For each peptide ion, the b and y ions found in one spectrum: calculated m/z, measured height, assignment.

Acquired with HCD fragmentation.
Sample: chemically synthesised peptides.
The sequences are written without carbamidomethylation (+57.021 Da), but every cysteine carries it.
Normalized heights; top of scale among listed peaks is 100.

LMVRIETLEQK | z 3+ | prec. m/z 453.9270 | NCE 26
147.11 [4] = y1
245.13 [5] = b2
275.17 [7] = y2
404.21 [3] = y3
500.30 [1] = b4
508.79 [5] = y8 2+
517.30 [3] = y4
558.32 [100] = y9 2+
618.35 [5] = y5
623.84 [93] = y10 2+
742.43 [2] = b6
843.48 [5] = b7
860.47 [1] = y7

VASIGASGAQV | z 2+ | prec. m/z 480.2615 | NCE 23
118.09 [100] = y1
171.11 [62] = b2
246.14 [54] = y2
258.14 [33] = b3
371.23 [11] = b4
374.20 [9] = y4
428.25 [9] = b5
461.24 [47] = y5
499.29 [30] = b6
532.27 [12] = y6
586.32 [13] = b7
589.29 [42] = y7
643.34 [54] = b8
702.38 [11] = y8
714.38 [40] = b9
789.41 [34] = y9
842.44 [58] = b10
860.45 [7] = y10

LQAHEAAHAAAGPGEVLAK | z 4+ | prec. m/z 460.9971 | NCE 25
147.11 [7] = y1
215.65 [4] = y4 2+
218.15 [14] = y2
242.15 [3] = b2
310.49 [3] = b9 3+
331.23 [21] = y3
334.17 [5] = b10 3+
357.21 [21] = y7 2+
357.85 [3] = b11 3+
376.86 [5] = b12 3+
385.72 [3] = y8 2+
429.71 [14] = b8 2+
430.30 [20] = y4
465.23 [20] = b9 2+
471.23 [2] = b15 3+
500.75 [16] = b10 2+
533.95 [6] = y17 3+
536.27 [20] = b11 2+
559.34 [10] = y5
564.78 [100] = b12 2+
576.63 [2] = y18 3+
616.37 [30] = y6
641.82 [28] = b14 2+
696.37 [2] = y15 2+
706.34 [29] = b15 2+
713.42 [5] = y7
721.36 [2] = b7
755.87 [4] = b16 2+
770.44 [4] = y8
841.48 [2] = y9
858.42 [2] = b8
1071.53 [2] = b11

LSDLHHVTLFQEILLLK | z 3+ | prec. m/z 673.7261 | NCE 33
147.11 [67] = y1
187.14 [24] = y3 2+
201.12 [48] = b2
260.20 [89] = y2
316.15 [30] = b3
352.18 [19] = b6 2+
373.28 [73] = y3
401.71 [24] = b7 2+
428.78 [4] = y7 2+
429.23 [11] = b4
452.24 [100] = b8 2+
486.36 [70] = y4
502.31 [11] = y8 2+
508.78 [44] = b9 2+
566.29 [30] = b5
582.31 [17] = b10 2+
599.45 [52] = y5
646.34 [29] = b11 2+
703.35 [79] = b6
710.86 [88] = b12 2+
727.44 [20] = y12 2+
728.49 [91] = y6
767.41 [25] = b13 2+
795.97 [12] = y13 2+
802.42 [42] = b7
823.95 [6] = b14 2+
852.51 [7] = y14 2+
856.55 [71] = y7
903.47 [48] = b8
910.03 [12] = y15 2+
953.54 [33] = y16 2+
1003.62 [56] = y8
1016.55 [26] = b9
1116.70 [16] = y9
1163.62 [15] = b10
1217.75 [27] = y10
1291.68 [1] = b11
1316.82 [12] = y11
1420.72 [4] = b12
1453.88 [9] = y12
1533.81 [2] = b13

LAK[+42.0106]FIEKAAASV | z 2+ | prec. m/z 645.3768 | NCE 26
118.09 [11] = y1
185.13 [13] = b2
205.12 [78] = y2
276.16 [15] = y3
347.19 [2] = y4
355.23 [100] = b3
418.23 [3] = y5
436.77 [7] = b7 2+
472.28 [29] = b8 2+
502.30 [30] = b4
507.80 [31] = b9 2+
543.32 [21] = b10 2+
546.32 [15] = y6
553.32 [38] = y10 2+
586.84 [18] = b11 2+
588.83 [5] = y11 2+
615.39 [20] = b5
675.37 [31] = y7
744.43 [18] = b6
788.45 [46] = y8
872.52 [5] = b7
935.52 [73] = y9
943.56 [20] = b8
1014.60 [46] = b9
1085.64 [54] = b10
1105.63 [15] = y10
1172.67 [7] = b11
1176.66 [4] = y11

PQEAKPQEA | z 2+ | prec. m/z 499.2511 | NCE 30
219.10 [4] = y2
226.12 [100] = b2
347.16 [2] = y3
355.16 [40] = b3
426.20 [23] = b4
444.21 [81] = y4
450.72 [11] = y8 2+
454.73 [28] = b8 2+
554.29 [18] = b5
572.30 [14] = y5
643.34 [29] = y6
651.35 [3] = b6
772.38 [81] = y7
779.40 [7] = b7
900.44 [32] = y8

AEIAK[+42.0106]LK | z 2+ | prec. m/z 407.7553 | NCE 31
147.11 [36] = y1
201.09 [100] = b2
251.17 [2] = y4 2+
260.20 [12] = y2
307.72 [2] = y5 2+
314.17 [16] = b3
430.30 [12] = y3
501.34 [94] = y4
614.42 [79] = y5
743.47 [9] = y6

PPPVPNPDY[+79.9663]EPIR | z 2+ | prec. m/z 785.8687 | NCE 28
175.12 [5] = y1
195.11 [5] = b2
385.26 [4] = y3
391.23 [25] = b4
485.21 [1] = y7 2+
514.30 [1] = y4
590.76 [21] = y9 2+
602.33 [3] = b6
640.29 [1] = y10 2+
688.82 [7] = y11 2+
737.34 [100] = y12 2+
757.33 [6] = y5
814.41 [3] = b8
969.41 [14] = y7
1180.50 [45] = y9
1186.48 [3] = b10
1376.62 [16] = y11
1396.62 [3] = b12
1473.68 [1] = y12